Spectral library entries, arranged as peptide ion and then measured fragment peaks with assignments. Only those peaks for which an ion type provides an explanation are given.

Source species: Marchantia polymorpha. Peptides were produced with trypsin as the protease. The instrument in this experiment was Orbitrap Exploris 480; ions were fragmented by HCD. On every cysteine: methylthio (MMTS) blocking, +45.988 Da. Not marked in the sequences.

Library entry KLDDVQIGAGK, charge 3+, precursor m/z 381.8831
  (129.066 21) internal GA
  (129.102 96) y1-H2O
  (130.086 25) y1-NH3
  (147.113 43) y1
  (171.113 8) internal IG
  (186.124 24) y2-H2O
  (187.107 11) y2-NH3
  (204.134 69) y2
  (214.191 5) a2
  (242.186 7) b2
  (275.171 23) y3
  (332.192 100) y4
  (340.186 25) b3-NH3
  (357.213 24) b3
  (426.235 15) b8-H2O^2
  (445.276 39) y5
  (454.229 13) b4-H2O
  (455.212 5) b4-NH3
  (472.240 66) b4
  (543.315 15) a5
  (553.297 7) b5-H2O
  (556.309 29) y6-NH3
  (571.309 34) b5
  (699.366 15) b6
P(correct): 99%

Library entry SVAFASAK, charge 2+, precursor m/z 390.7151
  (120.081 9) Imm-F
  (129.102 7) y1-H2O
  (130.086 3) y1-NH3
  (147.113 10) y1
  (159.076 3) internal AS
  (159.113 100) a2
  (171.112 1) internal VA
  (187.107 19) b2
  (191.118 9) internal AF-CO
  (218.149 8) y2
  (219.113 12) internal AF
  (258.145 2) b3
  (287.170 2) y3-H2O
  (288.134 1) internal FAS-H2O
  (290.148 7) internal AFA
  (305.181 15) y3
  (306.143 2) internal FAS
  (358.207 2) y4-H2O
  (376.219 11) y4
  (377.181 3) internal AFAS
  (523.287 8) y5
  (594.323 35) y6
P(correct): 99%